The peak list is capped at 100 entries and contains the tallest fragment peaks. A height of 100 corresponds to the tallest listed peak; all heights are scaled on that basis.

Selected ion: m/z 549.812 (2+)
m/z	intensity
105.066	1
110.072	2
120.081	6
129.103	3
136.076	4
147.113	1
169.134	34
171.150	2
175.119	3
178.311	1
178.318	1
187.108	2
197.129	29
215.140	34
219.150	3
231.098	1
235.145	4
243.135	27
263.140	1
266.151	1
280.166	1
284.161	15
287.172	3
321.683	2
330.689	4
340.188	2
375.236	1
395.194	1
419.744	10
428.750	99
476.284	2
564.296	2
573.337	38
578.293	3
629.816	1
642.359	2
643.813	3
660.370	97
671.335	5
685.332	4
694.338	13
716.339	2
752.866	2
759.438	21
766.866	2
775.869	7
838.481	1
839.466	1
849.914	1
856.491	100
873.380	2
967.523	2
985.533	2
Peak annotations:
m/z 856.49: y8
m/z 428.75: y8++
m/z 660.37: y6
m/z 573.34: y5
m/z 215.14: a2
m/z 169.13: internal PV-CO
m/z 197.13: internal PV
m/z 243.14: b2
m/z 759.44: y7
m/z 284.16: internal PVS
m/z 419.74: y8-H2O++
m/z 330.69: y6++
m/z 175.12: y1
m/z 287.17: y5++
m/z 321.68: y6-H2O++
m/z 967.52: y9-H2O
m/z 476.28: y4
m/z 985.53: y9
m/z 340.19: b3
m/z 187.11: internal VS
m/z 642.36: y6-H2O
m/z 839.47: y8-NH3
m/z 375.24: y3
m/z 266.15: internal PVS-H2O
m/z 838.48: y8-H2O
Candidates, best first:
1. IEPVSPTSLR (prob. 0.99)
Share of listed intensity explained: 87%; Bond coverage: 8 of 9; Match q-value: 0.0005; From protein: Vasorin (VASN, Q6EMK4); Stretches of unproven order: S8-L9

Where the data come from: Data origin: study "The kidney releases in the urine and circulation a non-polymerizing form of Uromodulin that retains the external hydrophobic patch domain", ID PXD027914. Sample source (organism): Homo sapiens. Recorded for this sample: method: Orbitrap Fusion Lumos, trypsin digest, EThcD. Proteolysis was carried out with trypsin. Spectra were acquired by HCD fragmentation.